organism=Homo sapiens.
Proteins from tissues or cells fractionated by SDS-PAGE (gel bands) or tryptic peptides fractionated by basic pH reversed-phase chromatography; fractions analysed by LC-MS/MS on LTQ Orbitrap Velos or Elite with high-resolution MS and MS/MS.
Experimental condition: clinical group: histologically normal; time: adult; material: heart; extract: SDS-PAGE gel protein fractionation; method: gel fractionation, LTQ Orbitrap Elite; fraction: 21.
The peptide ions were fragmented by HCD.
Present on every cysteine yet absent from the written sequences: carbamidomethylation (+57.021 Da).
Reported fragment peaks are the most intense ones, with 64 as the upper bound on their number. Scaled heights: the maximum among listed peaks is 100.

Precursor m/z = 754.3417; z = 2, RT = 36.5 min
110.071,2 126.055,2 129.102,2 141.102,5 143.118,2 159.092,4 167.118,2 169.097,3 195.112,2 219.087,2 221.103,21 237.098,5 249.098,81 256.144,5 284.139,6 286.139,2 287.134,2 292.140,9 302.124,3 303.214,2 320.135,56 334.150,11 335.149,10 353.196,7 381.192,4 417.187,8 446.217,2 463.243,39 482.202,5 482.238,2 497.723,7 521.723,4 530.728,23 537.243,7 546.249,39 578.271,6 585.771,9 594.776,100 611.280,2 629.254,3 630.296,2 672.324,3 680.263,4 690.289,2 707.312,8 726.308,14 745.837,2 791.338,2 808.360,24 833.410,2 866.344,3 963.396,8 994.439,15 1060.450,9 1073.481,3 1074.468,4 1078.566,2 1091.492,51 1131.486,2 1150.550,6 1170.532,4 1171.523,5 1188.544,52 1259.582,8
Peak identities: 303.214 is y2 +RK, 463.243 is y3 +C, 578.271 is y4 +D, 707.312 is y5 +E, 808.360 is y6 +T, 994.439 is y7 +W, 497.723 is y7^2, 1091.492 is y8 +P, 546.249 is y8^2, 1188.544 is y9 +P, 594.776 is y9^2, 1259.582 is y10 +A, 630.296 is y10^2, 249.098 is b2 +[-17.0265]-QH, 320.135 is b3 +A, 417.187 is b4 +P, 129.102 is y1-H2O, 446.217 is y3-NH3, 690.289 is y5-NH3, 791.338 is y6-NH3, 1073.481 is y8-H2O, 1074.468 is y8-NH3, 537.243 is y8-H2O^2, 1170.532 is y9-H2O, 1171.523 is y9-NH3, 585.771 is y9-H2O^2, 302.124 is b3-H2O, 221.103 is a2, 292.140 is a3, 141.102 is internal-AP-CO, 167.118 is internal-PP-CO, 169.097 is internal-AP, 195.112 is internal-PP, 256.144 is internal-PW-CO, 284.139 is internal-PW, 381.192 is internal-PPW, 482.238 is internal-PPWT, 611.280 is internal-PPWTE, 629.254 is internal-PWTED, 726.308 is internal-PPWTED, 110.071 is Imm-H, 159.092 is Imm-W
Sequences that fit:
1. [-17.0265]-QHAPPWTEDCRK (99%)
Formula: C65H94N20O20S | Calculated mass: 1506.6674 Da | Intensity explained: 85% | Species: Homo sapiens | Neutral mass: 1506.669 Da